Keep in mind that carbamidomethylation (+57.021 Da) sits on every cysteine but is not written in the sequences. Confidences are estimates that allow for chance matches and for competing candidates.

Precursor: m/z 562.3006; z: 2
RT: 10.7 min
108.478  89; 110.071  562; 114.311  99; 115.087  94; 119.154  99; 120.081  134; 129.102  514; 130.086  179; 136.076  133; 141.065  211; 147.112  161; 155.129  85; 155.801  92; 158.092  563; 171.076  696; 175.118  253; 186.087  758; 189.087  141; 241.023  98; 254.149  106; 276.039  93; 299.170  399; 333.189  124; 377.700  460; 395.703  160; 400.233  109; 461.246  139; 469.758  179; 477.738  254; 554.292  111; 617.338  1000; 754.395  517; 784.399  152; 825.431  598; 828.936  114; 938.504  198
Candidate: NALAHGVQSAR
Est. probability: 99%
Runners-up: none in contention
Formula: C46H78N18O15; Calculated monoisotopic mass: 1122.5894 Da; Precursor error: -2.5 ppm; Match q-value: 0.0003; Order taken from the database: N1-A2, G6-V7, S9-A10
Fragment annotation:
ion	m/z
Imm-H	110.07
a2	158.09
y1	175.12
b2	186.09
b3	299.17
y3	333.19
y7^2	377.70
y4	461.25
y9^2	469.76
y6	617.34
y7	754.40
y8	825.43
y9	938.50

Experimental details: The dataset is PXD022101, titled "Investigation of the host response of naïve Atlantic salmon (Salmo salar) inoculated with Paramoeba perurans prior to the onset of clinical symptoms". Taxon: Salmo salar. Proteins were subjected to digestion with trypsin. Acquired on Q Exactive with HCD.